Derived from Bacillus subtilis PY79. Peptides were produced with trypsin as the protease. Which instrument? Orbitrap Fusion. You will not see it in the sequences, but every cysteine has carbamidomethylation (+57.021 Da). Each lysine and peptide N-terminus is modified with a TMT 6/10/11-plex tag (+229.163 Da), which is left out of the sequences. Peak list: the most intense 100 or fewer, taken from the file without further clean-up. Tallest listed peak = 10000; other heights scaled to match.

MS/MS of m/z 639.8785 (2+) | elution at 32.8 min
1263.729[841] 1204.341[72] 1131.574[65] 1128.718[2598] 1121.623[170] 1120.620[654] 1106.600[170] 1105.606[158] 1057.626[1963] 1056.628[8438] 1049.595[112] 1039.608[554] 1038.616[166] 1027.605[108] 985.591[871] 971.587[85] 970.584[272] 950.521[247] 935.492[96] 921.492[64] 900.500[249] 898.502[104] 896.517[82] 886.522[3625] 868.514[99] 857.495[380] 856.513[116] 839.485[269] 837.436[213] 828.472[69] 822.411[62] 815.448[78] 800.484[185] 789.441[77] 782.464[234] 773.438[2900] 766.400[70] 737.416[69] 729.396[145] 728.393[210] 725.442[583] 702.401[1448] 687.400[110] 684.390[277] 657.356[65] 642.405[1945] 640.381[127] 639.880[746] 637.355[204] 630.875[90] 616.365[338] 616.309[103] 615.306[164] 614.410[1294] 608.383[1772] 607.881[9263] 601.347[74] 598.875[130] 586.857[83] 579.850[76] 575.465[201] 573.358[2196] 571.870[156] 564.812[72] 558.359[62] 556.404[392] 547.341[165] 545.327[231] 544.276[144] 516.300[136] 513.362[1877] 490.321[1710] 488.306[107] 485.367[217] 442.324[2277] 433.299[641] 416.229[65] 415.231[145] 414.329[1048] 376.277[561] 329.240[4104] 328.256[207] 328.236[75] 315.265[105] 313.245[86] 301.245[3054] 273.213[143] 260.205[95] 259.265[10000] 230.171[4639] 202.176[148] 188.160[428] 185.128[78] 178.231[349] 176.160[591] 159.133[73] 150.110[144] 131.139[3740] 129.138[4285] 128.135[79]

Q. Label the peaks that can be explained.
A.
376.277 → y1 +K
433.299 → y2 +G
490.321 → y3 +G
637.355 → y4 +M[Oxidation]
766.400 → y5 +E
837.436 → y6 +A
950.521 → y7 +I
329.240 → b1 +V
442.324 → b2 +I
513.362 → b3 +A
642.405 → b4 +E
789.441 → b5 +M[Oxidation]
573.358 → y4-64
702.401 → y5-64
773.438 → y6-64
886.522 → y7-64
725.442 → b5-64
782.464 → b6-64
839.485 → b7-64
301.245 → a1
414.329 → a2
485.367 → a3
614.410 → a4
607.881 → parent-64^2
630.875 → parent-18^2
639.880 → parent^2
230.171 → tag ion
128.135 → tag reporter
129.138 → tag reporter
131.139 → tag reporter
608.383 → parent-64^2 M+1
640.381 → parent^2 M+1

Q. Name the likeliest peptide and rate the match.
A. VIAEM[Oxidation]GGK 0.99

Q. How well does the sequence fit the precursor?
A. The m/z should be 639.8782 in theory, so the error is +0.4 ppm.

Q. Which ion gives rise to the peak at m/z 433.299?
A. The peak at m/z 433.299 comes from y2, that is, the last 2 residues (GK), charge 1+.